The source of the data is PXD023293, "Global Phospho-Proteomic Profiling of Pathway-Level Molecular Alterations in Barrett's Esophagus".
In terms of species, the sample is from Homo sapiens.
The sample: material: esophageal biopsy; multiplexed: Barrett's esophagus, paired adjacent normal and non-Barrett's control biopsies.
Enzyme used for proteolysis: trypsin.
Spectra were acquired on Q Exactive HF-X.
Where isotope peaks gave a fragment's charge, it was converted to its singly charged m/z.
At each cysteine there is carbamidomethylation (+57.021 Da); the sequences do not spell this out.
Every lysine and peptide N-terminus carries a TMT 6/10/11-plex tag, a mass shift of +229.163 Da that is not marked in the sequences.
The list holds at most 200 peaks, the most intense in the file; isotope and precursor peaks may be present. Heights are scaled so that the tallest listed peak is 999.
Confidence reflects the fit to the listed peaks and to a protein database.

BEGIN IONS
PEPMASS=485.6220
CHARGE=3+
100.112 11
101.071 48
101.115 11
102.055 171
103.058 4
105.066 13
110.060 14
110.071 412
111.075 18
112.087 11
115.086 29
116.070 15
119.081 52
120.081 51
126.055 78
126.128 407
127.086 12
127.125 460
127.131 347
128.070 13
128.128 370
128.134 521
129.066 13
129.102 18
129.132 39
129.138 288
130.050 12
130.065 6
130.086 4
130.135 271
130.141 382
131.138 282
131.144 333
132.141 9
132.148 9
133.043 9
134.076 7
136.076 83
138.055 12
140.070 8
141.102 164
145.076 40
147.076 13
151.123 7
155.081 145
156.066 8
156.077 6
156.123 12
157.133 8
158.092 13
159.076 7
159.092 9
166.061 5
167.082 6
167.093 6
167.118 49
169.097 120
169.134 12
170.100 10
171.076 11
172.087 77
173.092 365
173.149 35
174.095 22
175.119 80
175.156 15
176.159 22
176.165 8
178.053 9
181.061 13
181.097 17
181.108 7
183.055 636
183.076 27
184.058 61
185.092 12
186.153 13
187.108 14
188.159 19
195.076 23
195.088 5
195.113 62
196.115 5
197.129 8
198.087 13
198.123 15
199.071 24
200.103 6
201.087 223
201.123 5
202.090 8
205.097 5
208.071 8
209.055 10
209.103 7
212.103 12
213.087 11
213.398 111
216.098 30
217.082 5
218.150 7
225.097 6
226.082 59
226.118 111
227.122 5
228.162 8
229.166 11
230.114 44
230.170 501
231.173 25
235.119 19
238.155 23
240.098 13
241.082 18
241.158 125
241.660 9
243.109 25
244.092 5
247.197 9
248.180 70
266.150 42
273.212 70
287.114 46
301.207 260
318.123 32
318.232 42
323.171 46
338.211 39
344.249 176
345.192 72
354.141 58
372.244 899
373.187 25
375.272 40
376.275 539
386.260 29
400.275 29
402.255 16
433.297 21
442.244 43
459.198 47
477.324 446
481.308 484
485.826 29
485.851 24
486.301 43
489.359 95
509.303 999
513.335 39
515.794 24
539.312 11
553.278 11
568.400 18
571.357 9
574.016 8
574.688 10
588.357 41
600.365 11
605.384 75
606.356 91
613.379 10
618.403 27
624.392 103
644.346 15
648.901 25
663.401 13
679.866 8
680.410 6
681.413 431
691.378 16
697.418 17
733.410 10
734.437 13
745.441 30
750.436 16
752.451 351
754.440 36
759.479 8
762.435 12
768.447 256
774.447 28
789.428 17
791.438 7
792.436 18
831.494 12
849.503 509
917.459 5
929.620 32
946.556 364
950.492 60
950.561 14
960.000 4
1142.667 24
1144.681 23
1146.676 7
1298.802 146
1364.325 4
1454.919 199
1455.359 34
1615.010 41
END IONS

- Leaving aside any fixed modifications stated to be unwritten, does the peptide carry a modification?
  No modification to report.

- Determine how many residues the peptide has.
  The peptide has 10 residues.

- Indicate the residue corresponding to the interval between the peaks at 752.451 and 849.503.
  Measured gap 97.052 versus residue mass 97.053: a match to proline (P).

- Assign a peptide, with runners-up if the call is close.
  AAHPPAGFTK (prob. 99%)

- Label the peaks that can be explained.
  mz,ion
101.07,AG-CO internal
110.07,imm(H)
111.08,imm(H) isotope
120.08,imm(F)
126.13,tag reporter
127.13,tag reporter
127.13,tag reporter
128.13,tag reporter
128.13,tag reporter
129.07,AG internal
129.13,tag reporter
129.14,tag reporter
130.14,tag reporter
130.14,tag reporter
131.14,tag reporter
131.14,tag reporter
132.14,tag reporter isotope
132.15,tag reporter isotope
141.10,PA-CO internal
167.12,PP-CO internal
169.10,PA internal
170.10,PA internal isotope
181.11,AH-CO internal
195.11,PP internal
196.12,PP internal isotope
205.10,GF internal
209.10,AH internal
226.12,PAG internal
227.12,PAG internal isotope
230.17,cleaved tag
231.17,cleaved tag isotope
235.12,HP internal
266.15,PPA internal
273.21,a1
301.21,b1
323.17,PPAG internal
344.25,a2
372.24,b2
373.19,PAGF internal
376.28,y1
477.32,y2
481.31,a3
509.30,b3
606.36,b4
624.39,y3
663.40,y4-H2O
681.41,y4
734.44,y5-H2O
752.45,y5
774.45,b6
831.49,y6-H2O
849.50,y6
946.56,y7

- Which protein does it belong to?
  Uncharacterized protein C6orf132 (C6orf132, Q5T0Z8), residues 423 to 432.

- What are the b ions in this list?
  b1, b2, b3, b4 and b6.

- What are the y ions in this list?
  y1, y2, y3, y4, y5, y6 and y7.